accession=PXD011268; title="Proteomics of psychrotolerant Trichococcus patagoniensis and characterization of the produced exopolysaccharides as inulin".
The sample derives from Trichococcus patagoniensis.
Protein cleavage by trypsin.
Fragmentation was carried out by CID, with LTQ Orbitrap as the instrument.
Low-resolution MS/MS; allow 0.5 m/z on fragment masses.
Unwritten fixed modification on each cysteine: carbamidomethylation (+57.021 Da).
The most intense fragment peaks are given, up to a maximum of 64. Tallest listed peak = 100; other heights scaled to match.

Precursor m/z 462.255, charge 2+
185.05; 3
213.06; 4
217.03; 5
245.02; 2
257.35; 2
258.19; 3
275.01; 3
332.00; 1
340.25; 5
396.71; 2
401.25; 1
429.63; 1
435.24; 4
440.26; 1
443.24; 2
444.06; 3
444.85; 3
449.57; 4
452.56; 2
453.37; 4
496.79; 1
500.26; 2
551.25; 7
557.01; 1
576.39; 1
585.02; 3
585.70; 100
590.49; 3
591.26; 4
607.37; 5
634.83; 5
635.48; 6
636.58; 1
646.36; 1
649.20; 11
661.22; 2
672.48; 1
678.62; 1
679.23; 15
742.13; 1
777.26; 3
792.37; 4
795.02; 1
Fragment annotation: 275.01: y2, 551.25: y4, 679.23: y5, 340.25: y5 2+, 792.37: y6, 245.02: b2, 649.20: b5, 777.26: b6, 217.03: a2
Best match: MLKFEQK (very strong)
Modifications: none
Calculated mass: 922.4946 Da
Explained intensity: 24%
Cleavages seen: 5 of 6
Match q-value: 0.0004
Source protein: trans-2-enoyl-CoA reductase (NAD(+)) (C8U37_11826, A0A2T5IEH6)
Residues: 1-7
Neutral mass: 922.495 Da